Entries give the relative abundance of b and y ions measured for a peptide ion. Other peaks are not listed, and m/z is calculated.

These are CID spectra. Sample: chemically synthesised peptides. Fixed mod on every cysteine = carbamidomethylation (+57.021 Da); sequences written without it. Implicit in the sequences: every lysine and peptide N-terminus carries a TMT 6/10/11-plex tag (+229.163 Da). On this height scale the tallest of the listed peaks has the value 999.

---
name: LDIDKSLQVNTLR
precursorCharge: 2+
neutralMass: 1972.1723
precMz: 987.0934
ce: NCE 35
masses: [644.401, 758.456, 686.392, 1287.795, 458.281, 1515.906, 843.505, 900.038, 815.970, 930.537, 1630.932, 792.972, 1402.822, 1799.068, 1130.682, 1371.825, 735.950, 1043.650, 1470.893, 701.914, 730.421, 1243.766, 602.362, 343.254, 503.294, 571.365, 1584.936, 622.387, 1685.984, 389.251]
heights: [999, 839, 689, 559, 240, 170, 150, 140, 130, 120, 110, 90, 90, 90, 80, 80, 70, 70, 70, 60, 60, 60, 50, 40, 40, 40, 30, 20, 20, 10]
annotation: ["y9++", "y11++", "b4", "y9", "b2", "y11", "y7", "b12++", "y12++", "y8", "y12", "b10++", "y10", "b12", "b6", "b8", "b9++", "b5", "b9", "y10++", "y6", "b7", "y5", "b1", "y4", "b3", "b10", "b7++", "b11", "y3"]

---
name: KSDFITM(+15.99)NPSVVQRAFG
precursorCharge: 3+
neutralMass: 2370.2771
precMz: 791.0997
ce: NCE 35
masses: [706.386, 960.526, 395.247, 674.460, 776.441, 961.526, 575.847, 1074.569, 525.323, 649.365, 677.373, 754.913, 468.781, 718.372, 863.473, 1049.640, 578.305, 661.830, 897.497, 936.555, 480.767, 587.428, 798.429, 847.963, 1221.604, 1322.652, 1582.805]
heights: [999, 937, 749, 562, 500, 437, 375, 375, 312, 312, 312, 250, 187, 187, 187, 187, 125, 125, 125, 125, 62, 62, 62, 62, 62, 62, 62]
annotation: ["b8++", "y9", "b3++", "b2", "y7", "b13++", "b6++", "y10", "b5++", "b7++", "y6", "b9++", "b4++", "y13++", "y8", "b5", "y5", "y12++", "b12++", "b4", "y9++", "b1", "b10++", "b11++", "y11", "y12", "y14"]

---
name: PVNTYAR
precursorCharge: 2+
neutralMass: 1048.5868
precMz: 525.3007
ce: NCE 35
masses: [875.482, 804.445, 641.382, 510.267, 175.119, 624.310, 540.334, 426.291, 246.156, 723.378, 409.219, 312.659, 362.193, 255.637, 327.223]
heights: [999, 919, 759, 493, 400, 333, 320, 293, 213, 200, 107, 80, 27, 13, 13]
annotation: ["b6", "b5", "b4", "y4", "y1", "y5", "b3", "b2", "y2", "y6", "y3", "y5++", "y6++", "y4++", "b1"]